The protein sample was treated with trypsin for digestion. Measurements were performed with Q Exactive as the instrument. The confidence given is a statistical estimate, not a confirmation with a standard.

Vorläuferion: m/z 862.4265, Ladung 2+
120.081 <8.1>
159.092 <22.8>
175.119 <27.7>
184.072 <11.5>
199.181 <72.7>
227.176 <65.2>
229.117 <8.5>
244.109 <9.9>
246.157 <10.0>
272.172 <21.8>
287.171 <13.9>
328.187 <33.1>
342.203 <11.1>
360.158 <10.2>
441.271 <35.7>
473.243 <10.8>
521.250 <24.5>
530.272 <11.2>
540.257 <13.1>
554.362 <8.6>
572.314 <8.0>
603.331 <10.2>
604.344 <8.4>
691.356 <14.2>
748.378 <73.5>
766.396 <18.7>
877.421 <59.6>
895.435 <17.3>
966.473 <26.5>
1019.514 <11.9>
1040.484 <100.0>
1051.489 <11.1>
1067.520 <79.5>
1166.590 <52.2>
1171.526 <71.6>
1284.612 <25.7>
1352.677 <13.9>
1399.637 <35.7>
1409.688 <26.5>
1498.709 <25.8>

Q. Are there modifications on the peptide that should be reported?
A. No modifications to list.

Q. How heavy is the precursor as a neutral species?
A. First m/z − 1.00728, then × 2: 1722.838 Da.

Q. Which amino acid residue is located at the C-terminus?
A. R (arginine).

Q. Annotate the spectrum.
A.
y(1) +R	175.119
y(2) +P	272.172
y(5) +SML	603.331
y(6) +Y	766.396
y(7) +E	895.435
y(8) +A	966.473
y(9) +T	1067.520
y(10) +V	1166.590
y(11) +W	1352.677
y(12) +G	1409.688
y(6)-H2O	748.378
y(7)-H2O	877.421
b(3)-H2O	184.072
b(6)-H2O	540.257
int GW	244.109
imm(W)	159.092

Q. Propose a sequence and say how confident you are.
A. GSGLGWVTAEYSMLPR - secure
Probable second peptide in the scan: LIVDLMYEGGISQMR, 2+, precursor 862.94. Ions: b(2) 227.176, b(4) 441.271, y(4) 521.250, y(6) 691.356, y(9) 1040.484, y(10) 1171.526, y(11) 1284.612, y(12) 1399.637, y(13) 1498.709